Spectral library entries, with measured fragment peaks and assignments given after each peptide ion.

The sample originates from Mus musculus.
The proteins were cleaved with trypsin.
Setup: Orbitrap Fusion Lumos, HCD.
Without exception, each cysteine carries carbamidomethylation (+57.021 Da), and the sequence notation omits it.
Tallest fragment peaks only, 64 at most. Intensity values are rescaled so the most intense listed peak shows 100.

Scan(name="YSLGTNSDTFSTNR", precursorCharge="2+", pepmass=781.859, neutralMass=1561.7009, ions=[(963.493, 100), (1199.527, 64, "y11"), (927.416, 35, "y8"), (1041.442, 32, "y9"), (764.355, 26), (647.810, 20, "y12-H2O^2+"), (1142.514, 20, "y10"), (840.383, 19, "y7"), (738.383, 19), (178.258, 18), (251.103, 17, "b2"), (725.363, 17, "y6"), (136.075, 16, "Imm-Y"), (477.243, 16, "y4"), (223.107, 13, "a2"), (233.092, 12, "b2-H2O"), (1042.462, 12), (759.900, 12), (346.176, 11, "b3-H2O"), (228.134, 11), (773.367, 11), (315.131, 10), (210.027, 10), (428.217, 10), (175.119, 10, "y1"), (1509.907, 9), (338.182, 9), (156.009, 9), (866.436, 8), (1190.574, 8), (624.315, 7, "y5"), (289.163, 7, "y2"), (646.445, 7), (390.204, 6, "y3"), (204.980, 6), (157.272, 6), (185.091, 5), (120.773, 5), (160.558, 5), (133.277, 5), (148.494, 4), (129.102, 4), (144.943, 4), (131.079, 4)])
Assignment confidence: 0.99